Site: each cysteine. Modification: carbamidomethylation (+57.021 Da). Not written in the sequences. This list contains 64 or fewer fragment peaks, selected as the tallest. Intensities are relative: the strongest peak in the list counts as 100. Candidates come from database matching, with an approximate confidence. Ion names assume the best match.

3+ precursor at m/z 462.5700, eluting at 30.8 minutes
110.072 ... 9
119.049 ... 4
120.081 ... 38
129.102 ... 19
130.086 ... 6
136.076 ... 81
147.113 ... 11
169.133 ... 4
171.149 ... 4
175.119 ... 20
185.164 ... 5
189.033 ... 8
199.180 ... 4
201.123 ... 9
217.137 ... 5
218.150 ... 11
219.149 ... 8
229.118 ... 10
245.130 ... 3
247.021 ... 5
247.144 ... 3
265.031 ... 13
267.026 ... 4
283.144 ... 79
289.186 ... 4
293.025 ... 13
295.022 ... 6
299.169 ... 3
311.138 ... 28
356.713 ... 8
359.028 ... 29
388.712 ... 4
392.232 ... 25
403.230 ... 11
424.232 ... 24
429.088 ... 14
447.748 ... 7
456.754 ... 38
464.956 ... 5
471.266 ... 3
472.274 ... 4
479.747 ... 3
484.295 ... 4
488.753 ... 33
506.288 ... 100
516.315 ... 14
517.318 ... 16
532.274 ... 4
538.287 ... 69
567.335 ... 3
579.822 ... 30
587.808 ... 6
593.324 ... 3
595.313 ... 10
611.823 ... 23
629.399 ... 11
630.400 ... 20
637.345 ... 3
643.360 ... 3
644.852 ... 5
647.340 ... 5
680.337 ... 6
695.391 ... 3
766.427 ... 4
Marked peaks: y10-CH4SO 2+ (506.288); immonium Y (136.076); a2 (283.144); y10 2+ (538.287); immonium F (120.081); y9-CH4SO 2+ (456.754); y9 2+ (488.753); y11-CH4SO 2+ (579.822); b2 (311.138); y8-CH4SO 2+ (392.232); y8 2+ (424.232); y11 2+ (611.823); y1 (175.119); int. VE (229.118); int. VE-CO (201.123); y7-CH4SO 2+ (356.713); int. FV-CO (219.149); y7 2+ (388.712); y4-NH3 (484.295); y9-H2O 2+ (479.747); int. FV (247.144)
Best candidate: YFVEAGAM(+15.99)AVRR 99%
Chemical formula: C61H96N18O17S
Monoisotopic mass: 1384.6922 Da
Error: -2.9 ppm
Bond coverage: 6 of 11
Protein match: T-complex protein 1 subunit alpha (TCP1, P17987)
Stretches of unproven order: G6-R11

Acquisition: The origin of the sample is Homo sapiens. The protein sample was treated with trypsin for digestion. The method of fragmentation was HCD.